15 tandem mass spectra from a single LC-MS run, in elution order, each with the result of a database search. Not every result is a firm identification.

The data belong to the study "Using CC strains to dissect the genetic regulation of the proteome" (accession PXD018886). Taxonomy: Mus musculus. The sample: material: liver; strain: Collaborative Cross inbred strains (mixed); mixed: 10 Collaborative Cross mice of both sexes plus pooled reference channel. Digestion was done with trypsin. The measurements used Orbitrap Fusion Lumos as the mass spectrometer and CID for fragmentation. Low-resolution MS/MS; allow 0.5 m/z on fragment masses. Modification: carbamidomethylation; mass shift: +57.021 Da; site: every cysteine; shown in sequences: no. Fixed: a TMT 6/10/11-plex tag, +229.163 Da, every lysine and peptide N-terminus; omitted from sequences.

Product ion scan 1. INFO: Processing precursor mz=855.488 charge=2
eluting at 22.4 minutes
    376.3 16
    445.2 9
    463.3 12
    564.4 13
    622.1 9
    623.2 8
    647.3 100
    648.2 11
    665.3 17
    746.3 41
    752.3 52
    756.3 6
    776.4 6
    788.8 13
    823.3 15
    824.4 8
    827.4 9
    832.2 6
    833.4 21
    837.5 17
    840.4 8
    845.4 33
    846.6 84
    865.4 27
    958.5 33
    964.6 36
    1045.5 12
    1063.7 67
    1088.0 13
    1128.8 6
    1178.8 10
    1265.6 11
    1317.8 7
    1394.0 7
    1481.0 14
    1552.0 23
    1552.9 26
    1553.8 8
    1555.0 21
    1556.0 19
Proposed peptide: SQSDVVLSTTSK
Certainty: 0.99
Fragment annotation: {"b4": 647.3, "precursor-H2O++": 846.6, "y8": 1063.7, "y5": 752.3, "b5": 746.3, "y7": 964.6, "b6": 845.4, "b7": 958.5, "y6": 865.4, "y4": 665.3, "y1": 376.3, "y3": 564.4, "b8": 1045.5, "y2": 463.3, "y10": 1265.6, "b4 isotope": 648.2, "y9": 1178.8, "b2": 445.2, "b6-H2O": 827.4, "y11": 1394.0, "b11-NH3": 1317.8, "b9-H2O": 1128.8}

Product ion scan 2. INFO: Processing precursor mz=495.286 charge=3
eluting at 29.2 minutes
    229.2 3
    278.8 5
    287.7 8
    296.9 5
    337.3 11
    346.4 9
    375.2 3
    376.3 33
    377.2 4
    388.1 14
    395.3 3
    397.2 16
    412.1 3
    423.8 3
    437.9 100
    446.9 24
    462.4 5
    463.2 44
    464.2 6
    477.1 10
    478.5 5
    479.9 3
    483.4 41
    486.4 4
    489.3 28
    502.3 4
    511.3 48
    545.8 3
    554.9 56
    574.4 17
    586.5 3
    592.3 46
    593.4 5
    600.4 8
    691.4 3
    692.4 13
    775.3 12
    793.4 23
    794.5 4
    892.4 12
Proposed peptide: ADLYTVESK
Certainty: 0.99
Fragment annotation: {"b6-H2O++": 437.9, "b8++": 554.9, "b7++": 511.3, "y3": 592.3, "y2": 463.2, "y1": 376.3, "precursor-H2O+++": 489.3, "b6++": 446.9, "b5": 793.4, "y3-H2O": 574.4, "b5++ or y5++": 397.2, "b4": 692.4, "b5-H2O or y5-NH3": 775.3, "b6": 892.4, "y4-H2O++": 337.3, "y4++": 346.4, "y2 isotope": 464.2, "y3 isotope": 593.4, "y6++": 478.5, "b7-H2O++": 502.3, "y1 isotope": 377.2, "b5 isotope": 794.5, "y4": 691.4, "b8-H2O++": 545.8}

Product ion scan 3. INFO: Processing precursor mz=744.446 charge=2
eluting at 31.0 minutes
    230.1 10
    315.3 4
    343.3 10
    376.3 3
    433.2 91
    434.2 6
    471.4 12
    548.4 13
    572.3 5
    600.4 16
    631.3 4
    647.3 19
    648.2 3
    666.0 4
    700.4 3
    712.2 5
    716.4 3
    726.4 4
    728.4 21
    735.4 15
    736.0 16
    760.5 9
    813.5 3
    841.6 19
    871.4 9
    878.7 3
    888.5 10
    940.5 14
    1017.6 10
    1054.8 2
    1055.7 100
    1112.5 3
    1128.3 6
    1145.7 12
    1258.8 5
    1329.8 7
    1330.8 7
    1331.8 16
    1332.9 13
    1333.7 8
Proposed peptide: LQEQIVDGK
Certainty: 0.99
Fragment annotation: {"b7": 1055.7, "y2": 433.2, "b4": 728.4, "b5": 841.6, "y4": 647.3, "b3": 600.4, "precursor-H2O++": 735.4, "b6": 940.5, "y3": 548.4, "y8": 1145.7, "b2": 471.4, "b1": 343.3, "y7": 1017.6, "y6": 888.5, "y5": 760.5, "y6-NH3": 871.4, "y2 isotope": 434.2, "a3": 572.3, "a1": 315.3, "a5": 813.5, "y1": 376.3, "b8": 1112.5, "y4 isotope": 648.2, "a4": 700.4}

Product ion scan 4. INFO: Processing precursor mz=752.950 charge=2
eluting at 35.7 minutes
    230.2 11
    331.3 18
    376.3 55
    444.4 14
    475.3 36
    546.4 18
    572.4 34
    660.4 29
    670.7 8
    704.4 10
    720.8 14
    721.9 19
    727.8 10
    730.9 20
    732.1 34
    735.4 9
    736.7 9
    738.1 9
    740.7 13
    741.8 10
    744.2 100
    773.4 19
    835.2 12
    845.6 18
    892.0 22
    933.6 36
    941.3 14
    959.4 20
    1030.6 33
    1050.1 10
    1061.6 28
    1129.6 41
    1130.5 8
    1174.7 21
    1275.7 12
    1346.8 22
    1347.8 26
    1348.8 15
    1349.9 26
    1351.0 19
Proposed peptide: TLQCLNAVK
Certainty: 0.99
Fragment annotation: {"precursor-H2O++": 744.2, "y1": 376.3, "b8": 1129.6, "y6": 933.6, "y2": 475.3, "b3": 572.4, "b7": 1030.6, "y4": 660.4, "y7": 1061.6, "y8": 1174.7, "b6": 959.4, "y5": 773.4, "b5": 845.6, "y3": 546.4, "b1": 331.3, "b2": 444.4, "a4": 704.4, "b8 isotope": 1130.5}

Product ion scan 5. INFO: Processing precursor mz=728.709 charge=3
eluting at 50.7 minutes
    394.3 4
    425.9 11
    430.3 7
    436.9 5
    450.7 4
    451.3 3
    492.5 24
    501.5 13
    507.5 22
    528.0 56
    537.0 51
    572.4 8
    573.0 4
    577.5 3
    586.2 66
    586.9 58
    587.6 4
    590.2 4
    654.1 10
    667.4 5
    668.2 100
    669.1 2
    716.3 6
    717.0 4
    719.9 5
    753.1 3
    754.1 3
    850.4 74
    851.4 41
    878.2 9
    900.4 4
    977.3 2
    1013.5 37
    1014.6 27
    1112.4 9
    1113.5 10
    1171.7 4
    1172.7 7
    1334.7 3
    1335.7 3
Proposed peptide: SHLYGITAVYPYCPTGR
Certainty: 0.99
Fragment annotation: {"b10++": 668.2, "y7": 850.4, "b9++": 586.2, "b8-H2O++": 528.0, "b8++": 537.0, "y7 isotope": 851.4, "y8": 1013.5, "y8 isotope": 1014.6, "b7-H2O++": 492.5, "y8++": 507.5, "b7++": 501.5, "y7++": 425.9, "y9": 1112.4, "b13++": 878.2, "y5-H2O": 572.4, "y4": 430.3, "b11++": 716.3, "b6++": 450.7, "b9": 1171.7, "y5": 590.2, "b5++": 394.3, "b6": 900.4, "b10": 1334.7, "b9-H2O++": 577.5}

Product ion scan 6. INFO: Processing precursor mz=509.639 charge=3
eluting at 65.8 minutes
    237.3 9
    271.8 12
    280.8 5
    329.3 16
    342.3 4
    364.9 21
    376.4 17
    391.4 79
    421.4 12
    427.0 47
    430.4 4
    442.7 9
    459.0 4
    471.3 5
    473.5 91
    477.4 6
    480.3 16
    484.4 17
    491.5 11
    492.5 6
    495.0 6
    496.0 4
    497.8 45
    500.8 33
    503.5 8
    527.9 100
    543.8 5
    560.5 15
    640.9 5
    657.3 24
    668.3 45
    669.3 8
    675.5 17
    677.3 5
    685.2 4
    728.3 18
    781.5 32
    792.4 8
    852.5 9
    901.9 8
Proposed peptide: MPPLIADSPK
Certainty: 0.99
Fragment annotation: {"b8++": 527.9, "y2": 473.5, "b5++": 391.4, "b6++": 427.0, "b4": 668.3, "b5": 781.5, "y4-H2O": 657.3, "y5-H2O++": 364.9, "y1": 376.4, "y4": 675.5, "b7++": 484.4, "y3": 560.5, "y6-H2O++": 421.4, "y2++": 237.3, "b6": 852.5, "b4 isotope": 669.3, "y3++": 280.8}

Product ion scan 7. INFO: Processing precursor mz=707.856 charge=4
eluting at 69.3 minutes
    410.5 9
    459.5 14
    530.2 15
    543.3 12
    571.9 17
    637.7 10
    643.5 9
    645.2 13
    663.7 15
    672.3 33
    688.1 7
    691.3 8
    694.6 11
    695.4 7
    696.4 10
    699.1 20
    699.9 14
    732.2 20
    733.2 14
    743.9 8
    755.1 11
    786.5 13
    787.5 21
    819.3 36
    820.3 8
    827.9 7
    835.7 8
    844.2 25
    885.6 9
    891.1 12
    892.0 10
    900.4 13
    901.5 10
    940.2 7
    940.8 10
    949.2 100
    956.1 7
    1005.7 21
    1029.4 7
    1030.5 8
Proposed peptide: SLLENDQLLSHSSQDLSSDAFHR
Certainty: 0.99
Fragment annotation: {"b15++": 949.2, "y7": 819.3, "b4": 672.3, "y15++": 844.2, "y14++": 787.5, "b16++": 1005.7, "y6": 732.2, "y4": 530.2, "b5": 786.5, "y16++": 900.4, "y5": 645.2, "b3": 543.3, "y17+++": 643.5, "y7 isotope": 820.3, "y13++": 743.9, "y9-NH3": 1030.5, "b15-H2O++": 940.2, "b13++": 827.9}

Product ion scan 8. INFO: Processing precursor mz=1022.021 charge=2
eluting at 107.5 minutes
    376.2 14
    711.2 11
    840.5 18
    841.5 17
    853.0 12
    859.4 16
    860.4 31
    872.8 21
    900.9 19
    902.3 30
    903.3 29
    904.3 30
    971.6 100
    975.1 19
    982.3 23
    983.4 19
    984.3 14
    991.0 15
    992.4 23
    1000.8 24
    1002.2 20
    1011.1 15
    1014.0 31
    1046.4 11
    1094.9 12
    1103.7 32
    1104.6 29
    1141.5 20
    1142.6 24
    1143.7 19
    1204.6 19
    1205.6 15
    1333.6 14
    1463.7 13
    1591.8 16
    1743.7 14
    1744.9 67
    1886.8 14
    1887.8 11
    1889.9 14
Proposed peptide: APLAEEWDYMTMK
Certainty: 0.90
Fragment annotation: {"y5": 902.3, "b8": 1141.5, "b6": 840.5, "y1": 376.2, "b5": 711.2}

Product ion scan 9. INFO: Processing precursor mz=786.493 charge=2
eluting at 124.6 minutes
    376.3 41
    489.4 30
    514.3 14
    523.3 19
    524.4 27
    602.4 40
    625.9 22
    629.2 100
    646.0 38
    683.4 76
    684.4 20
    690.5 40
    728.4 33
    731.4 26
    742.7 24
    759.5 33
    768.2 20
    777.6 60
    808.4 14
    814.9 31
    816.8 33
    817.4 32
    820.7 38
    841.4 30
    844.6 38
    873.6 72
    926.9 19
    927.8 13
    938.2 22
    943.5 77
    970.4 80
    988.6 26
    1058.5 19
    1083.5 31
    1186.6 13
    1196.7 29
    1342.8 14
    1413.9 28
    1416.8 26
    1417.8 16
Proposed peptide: GVQDVLEILK
Certainty: 0.99
Fragment annotation: {"b4": 629.2, "b7": 970.4, "y6": 943.5, "precursor-H2O++": 777.6, "y1": 376.3, "y3": 602.4, "y5": 844.6, "b5": 728.4, "b8": 1083.5, "b6": 841.4, "y2": 489.4, "b9": 1196.7, "y4": 731.4, "y7": 1058.5, "b3": 514.3, "y8": 1186.6}

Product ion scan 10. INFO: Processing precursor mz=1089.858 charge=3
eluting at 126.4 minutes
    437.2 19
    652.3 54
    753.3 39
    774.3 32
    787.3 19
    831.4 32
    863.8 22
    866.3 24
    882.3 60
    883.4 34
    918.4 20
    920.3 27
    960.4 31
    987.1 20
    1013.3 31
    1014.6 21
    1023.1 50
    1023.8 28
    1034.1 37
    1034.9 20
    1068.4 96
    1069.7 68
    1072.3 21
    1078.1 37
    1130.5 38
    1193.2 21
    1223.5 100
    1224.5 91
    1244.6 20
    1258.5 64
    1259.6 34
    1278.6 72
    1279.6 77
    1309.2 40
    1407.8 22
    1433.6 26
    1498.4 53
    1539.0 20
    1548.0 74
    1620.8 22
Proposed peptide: PYQGVGSSSMPLWDFQGSTM(ox)LTSQYVR
Certainty: 0.90
Fragment annotation: {"b10": 1223.5, "b18-H2O++": 1068.4, "b10 isotope": 1224.5, "y11": 1258.5, "y5": 652.3, "y17++": 1023.1, "y6": 753.3, "b17++": 1034.1, "y11 isotope": 1259.6, "b6": 831.4, "b5": 774.3, "y8": 1013.3, "b12": 1433.6, "y7": 866.3, "b7": 918.4, "y3": 437.2}

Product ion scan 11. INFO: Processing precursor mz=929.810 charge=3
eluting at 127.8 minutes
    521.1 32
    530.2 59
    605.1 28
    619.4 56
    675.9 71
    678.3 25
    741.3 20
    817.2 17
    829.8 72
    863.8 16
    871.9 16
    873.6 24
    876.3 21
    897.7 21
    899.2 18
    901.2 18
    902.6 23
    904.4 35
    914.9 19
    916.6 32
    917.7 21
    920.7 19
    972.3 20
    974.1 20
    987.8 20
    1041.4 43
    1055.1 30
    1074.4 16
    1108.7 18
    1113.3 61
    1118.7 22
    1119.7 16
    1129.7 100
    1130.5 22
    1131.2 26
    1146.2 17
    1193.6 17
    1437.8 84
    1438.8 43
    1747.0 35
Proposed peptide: QGDPNYHPVLPWVVDFTTPYGR
Certainty: 0.90
Fragment annotation: {"y19++": 1129.7, "y12": 1437.8, "b10++": 675.9, "b3": 530.2, "b9++": 619.4, "y12 isotope": 1438.8, "b7": 1041.4, "b6": 904.4, "y15": 1747.0, "b7++": 521.1, "b14++": 916.6, "a6": 876.3, "b15++": 974.1, "b5": 741.3, "b12++ or y14-NH3++": 817.2}

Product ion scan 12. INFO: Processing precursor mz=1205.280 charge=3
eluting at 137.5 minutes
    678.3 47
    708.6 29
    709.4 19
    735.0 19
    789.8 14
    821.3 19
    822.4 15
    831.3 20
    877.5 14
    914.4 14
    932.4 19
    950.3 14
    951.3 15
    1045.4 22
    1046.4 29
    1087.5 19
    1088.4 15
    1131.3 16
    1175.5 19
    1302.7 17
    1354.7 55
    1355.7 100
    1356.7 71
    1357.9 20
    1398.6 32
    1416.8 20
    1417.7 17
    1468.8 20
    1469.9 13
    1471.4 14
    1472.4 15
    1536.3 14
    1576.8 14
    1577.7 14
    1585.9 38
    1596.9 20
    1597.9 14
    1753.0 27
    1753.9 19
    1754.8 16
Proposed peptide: SEQWATIEQLCSTVGVQLPGLHEFGAVGGSAR
Certainty: 0.90
Fragment annotation: {"y14": 1354.7, "y14++": 678.3, "b10-NH3": 1398.6, "b10++": 708.6, "b7": 1045.4, "b5": 831.3, "b6": 932.4, "y9": 821.3, "y11": 1087.5, "b9": 1302.7, "y11 isotope": 1088.4, "y10": 950.3, "b6-H2O": 914.4, "y16-NH3++ or y16-H2O++": 789.8}

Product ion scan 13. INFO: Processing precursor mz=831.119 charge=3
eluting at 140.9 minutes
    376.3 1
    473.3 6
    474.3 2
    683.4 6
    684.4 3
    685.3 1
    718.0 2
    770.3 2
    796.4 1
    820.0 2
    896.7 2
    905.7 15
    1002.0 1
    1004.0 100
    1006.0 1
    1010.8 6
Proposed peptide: QSLAESLFAWACQSPLPK
Certainty: 0.60
Fragment annotation: {"y2": 473.3, "y4": 683.4, "y4 isotope": 684.4, "y2 isotope": 474.3, "y1": 376.3}

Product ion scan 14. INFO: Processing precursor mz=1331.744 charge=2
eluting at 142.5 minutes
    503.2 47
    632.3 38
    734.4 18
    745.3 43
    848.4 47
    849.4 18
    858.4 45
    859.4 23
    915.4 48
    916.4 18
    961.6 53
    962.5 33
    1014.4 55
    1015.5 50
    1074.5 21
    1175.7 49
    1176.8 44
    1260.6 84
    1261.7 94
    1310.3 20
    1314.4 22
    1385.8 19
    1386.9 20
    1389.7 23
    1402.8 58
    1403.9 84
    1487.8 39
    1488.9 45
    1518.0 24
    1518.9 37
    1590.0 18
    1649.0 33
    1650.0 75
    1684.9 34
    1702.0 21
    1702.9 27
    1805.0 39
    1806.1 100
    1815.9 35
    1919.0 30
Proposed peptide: GTDELLGVMDQVTIINSTLGK
Certainty: 0.99
Fragment annotation: {"b10": 1260.6, "y11": 1402.8, "b8": 1014.4, "y7": 961.6, "y9": 1175.7, "b7": 915.4, "y6": 848.4, "b3": 503.2, "b12 isotope": 1488.9, "b6": 858.4, "y9 isotope": 1176.8, "b5": 745.3, "y15": 1805.0, "b12": 1487.8, "b4": 632.3, "y13": 1649.0, "y7 isotope": 962.5, "y12": 1518.0, "b6 isotope": 859.4, "y8": 1074.5, "b14": 1702.0, "y11-NH3 isotope": 1386.9, "y11-NH3": 1385.8, "b7 isotope": 916.4, "y6 isotope": 849.4, "y5": 734.4}

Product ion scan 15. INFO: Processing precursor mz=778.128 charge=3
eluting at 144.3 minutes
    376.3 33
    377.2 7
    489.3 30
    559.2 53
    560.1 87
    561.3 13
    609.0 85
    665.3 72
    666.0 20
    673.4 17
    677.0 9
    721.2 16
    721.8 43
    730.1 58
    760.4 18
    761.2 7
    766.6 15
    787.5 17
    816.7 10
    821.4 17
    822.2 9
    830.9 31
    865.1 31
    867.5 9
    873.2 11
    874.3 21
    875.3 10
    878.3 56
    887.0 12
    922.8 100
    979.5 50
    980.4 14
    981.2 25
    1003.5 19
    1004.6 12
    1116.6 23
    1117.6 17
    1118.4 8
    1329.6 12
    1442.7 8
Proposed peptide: VFVEYIHVLENSLALK
Certainty: 0.99
Fragment annotation: {"b14++": 922.8, "y3": 560.1, "b8++": 609.0, "b9++": 665.3, "b10++": 730.1, "y8++ or b7++": 559.2, "b15++": 979.5, "y1": 376.3, "b12++": 830.9, "y2": 489.3, "y8": 1116.6, "y6": 874.3, "y7": 1003.5, "y5": 760.4, "y4": 673.4, "b12-H2O++": 821.4, "y3 isotope": 561.3, "b9": 1329.6, "y7 isotope": 1004.6, "b13++": 887.0, "y6 isotope": 875.3, "b5": 867.5, "y10++": 677.0, "y1 isotope": 377.2, "y5 isotope": 761.2}